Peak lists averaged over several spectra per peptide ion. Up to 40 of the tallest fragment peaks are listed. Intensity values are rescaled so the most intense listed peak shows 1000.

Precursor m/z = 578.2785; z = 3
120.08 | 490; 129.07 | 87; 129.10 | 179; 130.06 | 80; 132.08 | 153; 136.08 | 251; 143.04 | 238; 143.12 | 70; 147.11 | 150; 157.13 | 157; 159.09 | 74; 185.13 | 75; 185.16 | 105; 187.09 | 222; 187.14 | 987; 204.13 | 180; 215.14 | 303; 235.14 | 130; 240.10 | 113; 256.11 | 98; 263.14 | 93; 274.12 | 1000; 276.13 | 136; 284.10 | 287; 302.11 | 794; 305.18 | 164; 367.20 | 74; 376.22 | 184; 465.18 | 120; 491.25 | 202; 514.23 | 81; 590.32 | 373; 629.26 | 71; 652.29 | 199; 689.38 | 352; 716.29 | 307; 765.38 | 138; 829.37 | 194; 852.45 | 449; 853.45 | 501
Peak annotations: 187.14 a2, 120.08 imm(F), 716.29 y6, 215.14 b2, 136.08 imm(Y), 652.29 y6-CH4SO, 829.37 y7, 129.10 y1-H2O, 147.11 y1, 765.38 y7-CH4SO, 514.23 y4, 367.20 y3, 629.26 y5
Putative peptide: TIASFQQQLSDM[Oxidation]GYK
Posterior probability: 99%
Modified residues: oxidation on M12
Chemical formula: C75H117N19O26S
Share of listed intensity explained: 35%
Backbone bonds with an ion: 7 of 14

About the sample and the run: The sample was taken from Escherichia coli. Tandem mass spectra were obtained by HCD.